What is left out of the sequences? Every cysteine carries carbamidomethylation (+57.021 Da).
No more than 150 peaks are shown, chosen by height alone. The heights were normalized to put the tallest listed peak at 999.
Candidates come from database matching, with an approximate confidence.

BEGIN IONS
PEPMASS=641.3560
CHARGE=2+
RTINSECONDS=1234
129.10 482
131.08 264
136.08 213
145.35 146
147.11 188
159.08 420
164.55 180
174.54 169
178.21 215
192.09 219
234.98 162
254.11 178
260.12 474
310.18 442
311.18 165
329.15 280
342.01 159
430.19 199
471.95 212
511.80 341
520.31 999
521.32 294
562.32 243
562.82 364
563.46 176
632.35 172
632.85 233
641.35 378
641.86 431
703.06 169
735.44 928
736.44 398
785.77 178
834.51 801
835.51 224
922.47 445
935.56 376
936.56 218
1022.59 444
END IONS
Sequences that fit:
- SATSTVSKPIYK - 0.99
PTMs: none | Chemical formula: C57H96N14O19 | Monoisotopic mass: 1280.6976 Da | Explained intensity: 70% | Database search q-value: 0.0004 | Organism: Flavobacterium johnsoniae | Order taken from the database: S1-A2, S7-K8, P9-I10
Marked peaks: 147.11 -> y1, 310.18 -> y2, 520.31 -> y4, 735.44 -> y6, 834.51 -> y7, 935.56 -> y8, 1022.59 -> y9, 511.80 -> y9++, 562.32 -> y10++, 159.08 -> b2, 260.12 -> b3, 129.10 -> y1-H2O, 329.15 -> b4-H2O, 430.19 -> b5-H2O, 131.08 -> a2, 632.35 -> parent-H2O++, 136.08 -> immonium Y, 311.18 -> y2 13C, 521.32 -> y4 13C, 632.85 -> parent-H2O++ 13C, 736.44 -> y6 13C, 835.51 -> y7 13C, 936.56 -> y8 13C

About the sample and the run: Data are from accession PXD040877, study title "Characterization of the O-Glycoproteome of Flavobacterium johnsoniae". Taxonomy: Flavobacterium johnsoniae UW101. The sample: strain: UW101; extract: SDS-PAGE gel bands, trypsin digest. Proteins were cut into peptides with trypsin. Source instrument: Orbitrap Fusion Lumos.